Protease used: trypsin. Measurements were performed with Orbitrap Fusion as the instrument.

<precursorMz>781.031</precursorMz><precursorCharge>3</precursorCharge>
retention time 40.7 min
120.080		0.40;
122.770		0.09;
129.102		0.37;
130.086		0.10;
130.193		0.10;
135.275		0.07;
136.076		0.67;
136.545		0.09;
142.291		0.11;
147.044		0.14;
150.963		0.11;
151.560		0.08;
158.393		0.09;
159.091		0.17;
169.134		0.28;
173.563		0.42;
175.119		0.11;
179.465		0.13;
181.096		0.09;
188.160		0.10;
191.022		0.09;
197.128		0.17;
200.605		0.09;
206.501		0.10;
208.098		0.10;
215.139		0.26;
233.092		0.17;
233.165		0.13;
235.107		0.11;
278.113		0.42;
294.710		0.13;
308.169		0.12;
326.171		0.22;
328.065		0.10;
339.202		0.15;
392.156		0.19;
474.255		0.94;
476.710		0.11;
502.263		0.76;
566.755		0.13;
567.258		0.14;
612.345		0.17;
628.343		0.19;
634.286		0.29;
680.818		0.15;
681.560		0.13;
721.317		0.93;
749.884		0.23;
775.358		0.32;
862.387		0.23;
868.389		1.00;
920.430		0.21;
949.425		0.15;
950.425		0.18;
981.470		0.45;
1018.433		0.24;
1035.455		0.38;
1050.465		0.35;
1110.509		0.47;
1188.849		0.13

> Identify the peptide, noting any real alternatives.
YNNWDKVDPVELFSC(+57.02)PTEK (prob. 0.99)

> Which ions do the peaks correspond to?
474.255 y4+, 634.286 y5+ +C(+57.02), 721.317 y6+ +S, 868.389 y7+ +F, 981.470 y8+ +L, 1110.509 y9+ +E, 278.113 b2+ +YN, 392.156 b3+ +N, 920.430 b7+, 1035.455 b8+ +D, 566.755 b9++ +P, 129.102 y1-H2O+, 130.086 y1-NH3+, 1018.433 b8-NH3+, 775.358 p-NH3+++, 169.134 internal PV-CO, 197.128 internal PV, 235.107 internal FS, 326.171 internal PVE, 120.080 imm. F, 136.076 imm. Y, 159.091 imm. W, 567.258 b9++ iso1

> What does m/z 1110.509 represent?
The ion at m/z 1110.509 is y9+, corresponding to the last 9 residues (ELFSCPTEK), charge 1+.

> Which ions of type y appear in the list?
y4, y5, y6, y7, y8 and y9.

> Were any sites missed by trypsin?
1: after K6.